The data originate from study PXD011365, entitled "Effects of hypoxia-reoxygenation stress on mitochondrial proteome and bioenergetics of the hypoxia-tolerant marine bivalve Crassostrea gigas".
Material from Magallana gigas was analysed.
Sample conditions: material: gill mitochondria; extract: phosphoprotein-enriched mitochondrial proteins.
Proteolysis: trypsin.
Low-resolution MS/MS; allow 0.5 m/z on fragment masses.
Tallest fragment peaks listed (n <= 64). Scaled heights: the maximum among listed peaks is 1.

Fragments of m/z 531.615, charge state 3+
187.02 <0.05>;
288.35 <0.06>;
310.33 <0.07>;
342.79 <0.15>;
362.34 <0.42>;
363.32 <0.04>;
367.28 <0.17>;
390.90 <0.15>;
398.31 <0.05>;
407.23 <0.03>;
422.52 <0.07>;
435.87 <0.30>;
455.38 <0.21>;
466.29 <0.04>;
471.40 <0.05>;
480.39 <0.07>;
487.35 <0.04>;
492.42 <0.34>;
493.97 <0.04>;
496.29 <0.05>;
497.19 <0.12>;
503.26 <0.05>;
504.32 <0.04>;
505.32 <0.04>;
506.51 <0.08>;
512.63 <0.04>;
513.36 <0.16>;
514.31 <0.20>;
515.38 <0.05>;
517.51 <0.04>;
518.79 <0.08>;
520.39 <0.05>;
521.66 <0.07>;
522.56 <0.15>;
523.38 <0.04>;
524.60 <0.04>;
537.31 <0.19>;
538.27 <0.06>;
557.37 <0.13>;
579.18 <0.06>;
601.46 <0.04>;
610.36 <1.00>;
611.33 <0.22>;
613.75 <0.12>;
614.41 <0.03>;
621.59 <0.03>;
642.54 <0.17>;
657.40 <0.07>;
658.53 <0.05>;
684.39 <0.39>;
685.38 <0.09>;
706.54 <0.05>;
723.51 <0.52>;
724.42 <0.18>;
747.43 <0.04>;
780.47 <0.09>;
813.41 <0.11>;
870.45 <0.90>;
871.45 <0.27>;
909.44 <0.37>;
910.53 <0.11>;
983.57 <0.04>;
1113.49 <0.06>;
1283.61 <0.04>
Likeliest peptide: VPADNILGEFGLGYK, 99%
Chemical formula: C74H113N17O22 | Calculated monoisotopic mass: 1591.8246 Da | Share of listed intensity explained: 79% | Backbone bonds with an ion: 10 of 14 | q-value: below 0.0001 | From protein: Short/branched chain specific acyl-CoA dehydrogenase, mitochondrial (A0A8W8ING9) | Protein positions: 276-290 | Protein's organism: Magallana gigas | Stretches of unproven order: P2-N5, Y14-K15
Identified fragments: [(310.33, "y2"), (342.79, "y6^2"), (362.34, "b7^2"), (367.28, "y3"), (390.90, "b8^2"), (398.31, "y7-H2O^2"), (407.23, "y7^2"), (435.87, "y8^2"), (455.38, "b9^2"), (480.39, "y4"), (492.42, "y9^2"), (497.19, "b5"), (537.31, "y5"), (538.27, "y5 iso1"), (557.37, "b11^2"), (610.36, "b6"), (611.33, "b6 iso1"), (613.75, "b12^2"), (642.54, "b13^2"), (684.39, "y6"), (685.38, "y6 iso1"), (723.51, "b7"), (724.42, "b7 iso1"), (747.43, "y14^2"), (780.47, "b8"), (813.41, "y7"), (870.45, "y8"), (871.45, "y8 iso1"), (909.44, "b9"), (910.53, "b9 iso1"), (983.57, "y9"), (1113.49, "b11"), (1283.61, "b13")]